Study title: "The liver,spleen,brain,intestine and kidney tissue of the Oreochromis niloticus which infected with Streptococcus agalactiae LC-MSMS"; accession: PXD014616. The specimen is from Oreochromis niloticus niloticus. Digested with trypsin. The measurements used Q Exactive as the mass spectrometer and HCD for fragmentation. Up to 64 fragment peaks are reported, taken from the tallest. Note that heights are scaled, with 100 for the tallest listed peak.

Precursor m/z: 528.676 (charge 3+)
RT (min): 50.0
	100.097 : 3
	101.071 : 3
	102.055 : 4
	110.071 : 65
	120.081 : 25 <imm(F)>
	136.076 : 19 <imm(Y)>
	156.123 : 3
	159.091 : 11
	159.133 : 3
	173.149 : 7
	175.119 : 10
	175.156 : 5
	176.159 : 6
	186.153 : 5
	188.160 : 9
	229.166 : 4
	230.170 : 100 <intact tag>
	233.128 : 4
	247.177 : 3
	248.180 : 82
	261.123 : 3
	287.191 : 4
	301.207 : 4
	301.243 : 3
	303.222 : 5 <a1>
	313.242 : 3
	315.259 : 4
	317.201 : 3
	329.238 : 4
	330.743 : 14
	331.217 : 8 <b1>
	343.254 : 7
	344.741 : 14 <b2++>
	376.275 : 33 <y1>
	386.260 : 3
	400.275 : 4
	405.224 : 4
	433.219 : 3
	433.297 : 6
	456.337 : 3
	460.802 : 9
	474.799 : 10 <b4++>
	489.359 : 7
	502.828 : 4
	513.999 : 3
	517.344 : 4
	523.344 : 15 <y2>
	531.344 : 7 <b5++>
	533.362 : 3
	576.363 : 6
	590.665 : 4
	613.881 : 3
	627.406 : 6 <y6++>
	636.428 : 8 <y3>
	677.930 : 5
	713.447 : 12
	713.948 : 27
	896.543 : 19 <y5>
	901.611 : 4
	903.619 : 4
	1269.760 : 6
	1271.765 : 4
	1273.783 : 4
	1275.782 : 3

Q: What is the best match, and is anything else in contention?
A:
#1 [TMT6plex]-TK[TMT6plex]PYLFK[TMT6plex] 99%

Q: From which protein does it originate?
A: UDP-glucose ceramide glucosyltransferase-like 1 (UGGT1, I3IY77), residues 179 to 185.

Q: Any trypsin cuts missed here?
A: No site was missed.